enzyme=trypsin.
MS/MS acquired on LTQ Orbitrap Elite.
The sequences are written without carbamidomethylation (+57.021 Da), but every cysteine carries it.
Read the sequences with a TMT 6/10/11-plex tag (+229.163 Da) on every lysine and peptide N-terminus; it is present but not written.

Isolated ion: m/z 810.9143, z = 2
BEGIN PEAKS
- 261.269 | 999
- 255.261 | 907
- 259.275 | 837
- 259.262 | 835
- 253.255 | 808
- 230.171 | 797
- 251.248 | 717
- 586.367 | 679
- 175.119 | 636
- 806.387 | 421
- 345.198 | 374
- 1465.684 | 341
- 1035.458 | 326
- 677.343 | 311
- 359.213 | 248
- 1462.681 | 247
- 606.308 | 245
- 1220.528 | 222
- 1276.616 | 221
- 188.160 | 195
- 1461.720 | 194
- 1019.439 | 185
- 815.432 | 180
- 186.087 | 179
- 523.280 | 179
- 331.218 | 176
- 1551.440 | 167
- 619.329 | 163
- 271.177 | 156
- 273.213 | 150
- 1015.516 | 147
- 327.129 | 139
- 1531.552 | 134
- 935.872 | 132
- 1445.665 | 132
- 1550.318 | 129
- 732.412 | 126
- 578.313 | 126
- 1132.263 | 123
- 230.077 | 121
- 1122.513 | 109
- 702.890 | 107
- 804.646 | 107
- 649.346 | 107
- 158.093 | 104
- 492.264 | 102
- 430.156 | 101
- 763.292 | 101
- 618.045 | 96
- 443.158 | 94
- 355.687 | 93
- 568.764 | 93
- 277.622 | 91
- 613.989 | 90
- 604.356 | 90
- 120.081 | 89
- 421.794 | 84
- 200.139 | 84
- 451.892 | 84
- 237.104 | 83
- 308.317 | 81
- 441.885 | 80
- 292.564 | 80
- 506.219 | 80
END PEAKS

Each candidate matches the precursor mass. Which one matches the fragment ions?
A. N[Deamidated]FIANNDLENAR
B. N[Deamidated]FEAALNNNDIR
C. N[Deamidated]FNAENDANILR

C

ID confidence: confident
Fragment annotation:
- y1, 175.12
- y5, 586.37
- y7, 815.43
- y9, 1015.52
- y11, 1276.62
- b1, 345.20
- b2, 492.26
- b3, 606.31
- b4, 677.34
- b5, 806.39
- b7, 1035.46
- b9, 1220.53
- y1-17, 158.09
- y2-17, 271.18
- a3, 578.31
- a4, 649.35
- internal-AEND, 430.16
- imm. F, 120.08
- cleaved tag, 230.17